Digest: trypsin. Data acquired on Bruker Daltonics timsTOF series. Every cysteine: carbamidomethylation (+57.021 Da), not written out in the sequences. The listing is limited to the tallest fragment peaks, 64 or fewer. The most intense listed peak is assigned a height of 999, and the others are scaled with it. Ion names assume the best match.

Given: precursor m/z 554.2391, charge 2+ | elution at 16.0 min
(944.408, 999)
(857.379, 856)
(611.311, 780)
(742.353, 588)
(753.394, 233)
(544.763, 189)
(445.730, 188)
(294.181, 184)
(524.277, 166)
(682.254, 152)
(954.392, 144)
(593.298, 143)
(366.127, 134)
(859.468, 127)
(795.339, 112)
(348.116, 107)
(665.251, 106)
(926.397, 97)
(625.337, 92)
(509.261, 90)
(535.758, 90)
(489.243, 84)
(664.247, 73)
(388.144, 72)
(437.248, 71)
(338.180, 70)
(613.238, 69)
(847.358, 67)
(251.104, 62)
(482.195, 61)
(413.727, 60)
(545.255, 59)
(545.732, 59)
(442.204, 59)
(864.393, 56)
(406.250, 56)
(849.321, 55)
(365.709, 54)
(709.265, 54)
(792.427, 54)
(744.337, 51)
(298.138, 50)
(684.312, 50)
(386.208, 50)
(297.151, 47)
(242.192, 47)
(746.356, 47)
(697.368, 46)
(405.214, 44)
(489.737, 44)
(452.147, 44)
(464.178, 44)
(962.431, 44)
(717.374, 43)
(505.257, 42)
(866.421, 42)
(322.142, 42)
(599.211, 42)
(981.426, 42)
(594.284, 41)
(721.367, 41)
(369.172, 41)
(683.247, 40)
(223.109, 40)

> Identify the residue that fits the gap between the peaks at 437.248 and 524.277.
Gap of 87.029 observed, consistent with residue mass 87.032 for serine (S).

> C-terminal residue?
Arginine, i.e. R.

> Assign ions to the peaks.
338.180 is y2, 437.248 is y3, 524.277 is y4, 611.311 is y5, 742.353 is y6, 857.379 is y7, 944.408 is y8, 251.104 is b2, 366.127 is b3, 593.298 is y5-H2O, 594.284 is y5-NH3, 297.151 is y5-H2O++, 926.397 is y8-H2O, 348.116 is b3-H2O, 223.109 is a2

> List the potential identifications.
YSDMSSVYR
Confidence: 99%
Likely co-fragmented peptide: ESHQMSIFK/2 at m/z 553.77, with 294.181 is y2, 482.195 is b4, 613.238 is b5, 625.337 is y5, 753.394 is y6